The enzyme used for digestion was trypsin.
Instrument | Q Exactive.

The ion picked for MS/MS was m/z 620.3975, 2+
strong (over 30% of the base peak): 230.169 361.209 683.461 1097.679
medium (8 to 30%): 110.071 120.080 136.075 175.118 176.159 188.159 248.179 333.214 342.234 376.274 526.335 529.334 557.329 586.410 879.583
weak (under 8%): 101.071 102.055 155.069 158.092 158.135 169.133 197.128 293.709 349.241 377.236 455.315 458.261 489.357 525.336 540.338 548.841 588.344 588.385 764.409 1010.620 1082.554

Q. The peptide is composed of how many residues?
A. 7 residues long.

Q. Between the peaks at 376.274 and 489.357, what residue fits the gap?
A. A gap of 113.083 fits leucine or isoleucine (L/I), residue mass 113.084.

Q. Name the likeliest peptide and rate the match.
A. [TMT6plex]-MPVPPLK[TMT6plex]
Certainty: near certain

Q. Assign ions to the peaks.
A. 376.274 y1, 489.357 y2, 586.410 y3, 683.461 y4, 342.234 y4(2+), 879.583 y6, 361.209 b1, 458.261 b2, 557.329 b3, 333.214 a1, 529.334 a3, 169.133 internal PV-CO, 197.128 internal PV, 230.169 intact tag

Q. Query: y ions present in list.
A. y1, y2, y3, y4 and y6.

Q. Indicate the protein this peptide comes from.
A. Choline/carnitine acyltransferase domain-containing protein (NEMVEDRAFT_v1g244361, A7SCT1), residues 179 to 185.

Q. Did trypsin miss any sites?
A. None.